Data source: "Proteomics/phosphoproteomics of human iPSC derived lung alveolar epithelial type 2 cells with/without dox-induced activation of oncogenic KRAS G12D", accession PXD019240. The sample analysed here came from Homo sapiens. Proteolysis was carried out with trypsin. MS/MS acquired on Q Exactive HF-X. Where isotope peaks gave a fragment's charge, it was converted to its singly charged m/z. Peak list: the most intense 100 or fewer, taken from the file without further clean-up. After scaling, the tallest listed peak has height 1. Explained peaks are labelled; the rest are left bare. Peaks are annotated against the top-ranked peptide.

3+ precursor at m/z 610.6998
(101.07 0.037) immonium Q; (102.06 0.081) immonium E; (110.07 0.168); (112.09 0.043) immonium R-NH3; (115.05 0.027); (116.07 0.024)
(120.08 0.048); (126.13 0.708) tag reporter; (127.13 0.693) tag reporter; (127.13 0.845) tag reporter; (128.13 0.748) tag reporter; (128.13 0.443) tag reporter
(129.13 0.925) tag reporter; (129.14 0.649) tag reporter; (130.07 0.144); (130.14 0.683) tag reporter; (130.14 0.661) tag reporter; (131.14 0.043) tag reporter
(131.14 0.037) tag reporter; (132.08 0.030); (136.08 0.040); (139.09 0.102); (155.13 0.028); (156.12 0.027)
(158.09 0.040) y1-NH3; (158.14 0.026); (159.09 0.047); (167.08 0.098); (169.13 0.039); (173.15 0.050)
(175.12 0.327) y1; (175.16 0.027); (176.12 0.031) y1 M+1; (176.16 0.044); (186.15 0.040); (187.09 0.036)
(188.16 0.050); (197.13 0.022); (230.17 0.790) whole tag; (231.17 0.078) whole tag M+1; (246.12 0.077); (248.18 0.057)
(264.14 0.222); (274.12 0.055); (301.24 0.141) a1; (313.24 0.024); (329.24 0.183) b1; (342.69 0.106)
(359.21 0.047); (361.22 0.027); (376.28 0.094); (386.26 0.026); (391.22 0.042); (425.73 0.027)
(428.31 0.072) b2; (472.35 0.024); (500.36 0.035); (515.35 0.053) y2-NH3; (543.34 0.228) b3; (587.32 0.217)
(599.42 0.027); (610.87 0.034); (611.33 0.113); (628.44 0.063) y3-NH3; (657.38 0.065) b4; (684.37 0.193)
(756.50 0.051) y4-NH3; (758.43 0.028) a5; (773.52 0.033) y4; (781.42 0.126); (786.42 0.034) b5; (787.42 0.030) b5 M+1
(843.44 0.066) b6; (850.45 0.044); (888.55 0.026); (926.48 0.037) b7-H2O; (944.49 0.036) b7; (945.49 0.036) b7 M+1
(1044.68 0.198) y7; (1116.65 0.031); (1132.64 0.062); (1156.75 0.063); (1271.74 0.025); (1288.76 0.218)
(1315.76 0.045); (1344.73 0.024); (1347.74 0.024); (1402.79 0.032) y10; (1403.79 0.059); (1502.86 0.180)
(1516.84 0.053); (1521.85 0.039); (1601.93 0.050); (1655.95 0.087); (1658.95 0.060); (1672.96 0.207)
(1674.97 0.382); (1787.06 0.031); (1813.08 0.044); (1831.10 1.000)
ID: [+229.1629]-VVDNEGTLQLK[+229.1629]R (prob. 0.99)
Modified residues: a TMT 6/10/11-plex tag on the N-terminus and a TMT 6/10/11-plex tag on K11; Elemental formula: C74[13C]8H142N20[15N]2O24; Monoisotopic mass: 1829.0776 Da; Intensity explained: 63%; Bonds covered: 9 of 11; Protein match: WD repeat-containing protein 13 (WDR13, Q9H1Z4); Taxon: Homo sapiens; Residues the ladder does not order: Q9-K11